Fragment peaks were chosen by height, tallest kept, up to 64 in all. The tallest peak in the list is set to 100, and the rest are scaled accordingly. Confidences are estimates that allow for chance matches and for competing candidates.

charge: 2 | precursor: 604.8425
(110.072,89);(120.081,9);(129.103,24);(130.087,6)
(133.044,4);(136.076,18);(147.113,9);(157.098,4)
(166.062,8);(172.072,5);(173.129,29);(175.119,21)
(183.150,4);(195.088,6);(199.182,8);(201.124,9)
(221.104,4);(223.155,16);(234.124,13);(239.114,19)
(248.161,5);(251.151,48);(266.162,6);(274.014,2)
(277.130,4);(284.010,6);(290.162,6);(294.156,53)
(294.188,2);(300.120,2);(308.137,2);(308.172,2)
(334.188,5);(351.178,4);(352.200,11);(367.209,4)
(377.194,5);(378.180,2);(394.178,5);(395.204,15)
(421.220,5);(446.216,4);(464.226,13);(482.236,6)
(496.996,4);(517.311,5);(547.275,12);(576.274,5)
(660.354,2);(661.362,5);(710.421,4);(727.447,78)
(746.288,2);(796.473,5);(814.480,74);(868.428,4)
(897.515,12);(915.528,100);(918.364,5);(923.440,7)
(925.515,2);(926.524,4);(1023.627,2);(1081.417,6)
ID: (+43.01)-LHTSPLTQIR
Estimated confidence: 0.99
Mods: carbamylation on the N-terminus
Precursor mass error: +2.6 ppm
Intensity explained: 63%
Bond coverage: 6 of 9
Protein's organism: Homo sapiens
Measured neutral mass: 1207.670 Da
Residues whose order the peaks leave open: P5-L6, T7-I9
Peaks accounted for:
110.072,immonium H
129.103,a1
157.098,b1
175.119,y1
221.104,HT-H2O internal
239.114,HT internal
266.162,a2
294.156,b2
367.209,a3
377.194,b3-H2O
395.204,b3
464.226,b4-H2O
482.236,b4
517.311,y4
710.421,y6-NH3
727.447,y6
796.473,y7-H2O
814.480,y7
897.515,y8-H2O
915.528,y8

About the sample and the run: Biological source: Homo sapiens. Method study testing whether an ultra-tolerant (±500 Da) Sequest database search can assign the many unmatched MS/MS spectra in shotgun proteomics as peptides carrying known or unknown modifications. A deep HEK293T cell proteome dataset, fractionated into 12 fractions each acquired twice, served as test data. Conditions of this sample: strain: HEK293T; material: cells; method: Q Exactive, data-dependent MS/MS. Enzyme used for proteolysis: trypsin. For these spectra the fragmentation method was HCD.